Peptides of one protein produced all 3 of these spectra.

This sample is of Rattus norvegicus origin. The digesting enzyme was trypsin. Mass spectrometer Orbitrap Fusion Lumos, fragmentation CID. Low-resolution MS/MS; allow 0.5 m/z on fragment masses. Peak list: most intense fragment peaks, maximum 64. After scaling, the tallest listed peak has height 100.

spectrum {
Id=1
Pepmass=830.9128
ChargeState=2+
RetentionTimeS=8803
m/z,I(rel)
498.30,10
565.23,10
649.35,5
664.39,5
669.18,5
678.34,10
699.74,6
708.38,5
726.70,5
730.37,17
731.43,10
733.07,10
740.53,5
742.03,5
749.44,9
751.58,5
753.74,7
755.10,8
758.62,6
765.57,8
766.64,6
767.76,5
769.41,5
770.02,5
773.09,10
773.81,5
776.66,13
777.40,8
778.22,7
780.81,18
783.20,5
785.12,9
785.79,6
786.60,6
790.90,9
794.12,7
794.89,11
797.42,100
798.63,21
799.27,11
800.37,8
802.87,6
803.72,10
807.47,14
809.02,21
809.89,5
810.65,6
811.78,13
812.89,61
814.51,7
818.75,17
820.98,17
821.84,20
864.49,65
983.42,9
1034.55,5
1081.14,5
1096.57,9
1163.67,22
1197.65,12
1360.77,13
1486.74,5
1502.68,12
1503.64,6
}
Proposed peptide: [+229.1629]-AYTIADGLEYC[+57.0215]R (0.99)
Annotated peaks: 498.30 (y3); 740.53 (y5); 797.42 (y6); 983.42 (y8); 1096.57 (y9); 1197.65 (y10); 1360.77 (y11); 565.23 (b3); 678.34 (b4); 749.44 (b5); 864.49 (b6); 1034.55 (b8); 1163.67 (b9); 1486.74 (b11); 821.84 (prec-H2O++)

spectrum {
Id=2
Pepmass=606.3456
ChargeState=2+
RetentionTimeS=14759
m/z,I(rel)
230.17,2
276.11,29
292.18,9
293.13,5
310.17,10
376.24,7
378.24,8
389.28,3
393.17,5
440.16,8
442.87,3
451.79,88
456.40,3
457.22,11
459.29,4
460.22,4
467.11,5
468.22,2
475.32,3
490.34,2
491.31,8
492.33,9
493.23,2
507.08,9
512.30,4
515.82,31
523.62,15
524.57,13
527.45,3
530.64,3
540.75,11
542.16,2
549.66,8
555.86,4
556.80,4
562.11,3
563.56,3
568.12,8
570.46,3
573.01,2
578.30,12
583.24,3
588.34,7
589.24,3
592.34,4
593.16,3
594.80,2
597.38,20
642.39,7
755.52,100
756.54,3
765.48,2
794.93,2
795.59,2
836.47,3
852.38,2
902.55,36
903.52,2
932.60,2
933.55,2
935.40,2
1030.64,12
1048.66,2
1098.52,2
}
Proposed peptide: [+229.1629]-IIADIFQY (0.99)
Annotated peaks: 310.17 (y2); 457.22 (y3); 456.40 (b2); 527.45 (b3); 642.39 (b4); 755.52 (b5); 902.55 (b6); 1030.64 (b7); 292.18 (y2-H2O); 440.16 (y3-NH3); 597.38 (prec-H2O++); 756.54 (b5 isotope); 903.52 (b6 isotope)

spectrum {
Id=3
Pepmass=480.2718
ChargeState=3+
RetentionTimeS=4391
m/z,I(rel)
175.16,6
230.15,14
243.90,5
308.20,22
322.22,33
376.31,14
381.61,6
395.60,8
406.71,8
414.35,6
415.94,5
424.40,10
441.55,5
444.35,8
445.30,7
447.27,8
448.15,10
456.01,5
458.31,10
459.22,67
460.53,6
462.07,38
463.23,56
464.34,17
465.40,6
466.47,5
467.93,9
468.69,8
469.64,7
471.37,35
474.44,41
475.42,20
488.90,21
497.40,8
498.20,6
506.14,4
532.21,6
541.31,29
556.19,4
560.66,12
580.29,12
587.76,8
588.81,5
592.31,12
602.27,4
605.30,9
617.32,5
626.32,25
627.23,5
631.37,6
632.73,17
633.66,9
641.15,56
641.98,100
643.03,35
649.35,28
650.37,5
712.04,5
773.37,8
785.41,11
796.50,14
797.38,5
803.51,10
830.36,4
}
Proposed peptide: [+229.1629]-RQEFGESK[+229.1629] (0.99)
Annotated peaks: 376.31 (y1); 463.23 (y2); 592.31 (y3); 649.35 (y4); 796.50 (y5); 322.22 (b3++); 424.40 (b5++); 488.90 (b6++); 532.21 (b7++); 626.32 (b3-NH3); 474.44 (prec-H2O+++); 464.34 (y2 isotope); 627.23 (b3-NH3 isotope); 650.37 (y4 isotope); 797.38 (y5 isotope)

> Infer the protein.
Methylmalonyl-CoA mutase, mitochondrial (Mmut, D3ZKG1).

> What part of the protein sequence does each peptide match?
IIADIFQY (324-331), AYTIADGLEYCR (361-372), RQEFGESK (671-678).

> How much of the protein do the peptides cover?
Of 833 residues, they cover 28 (3%).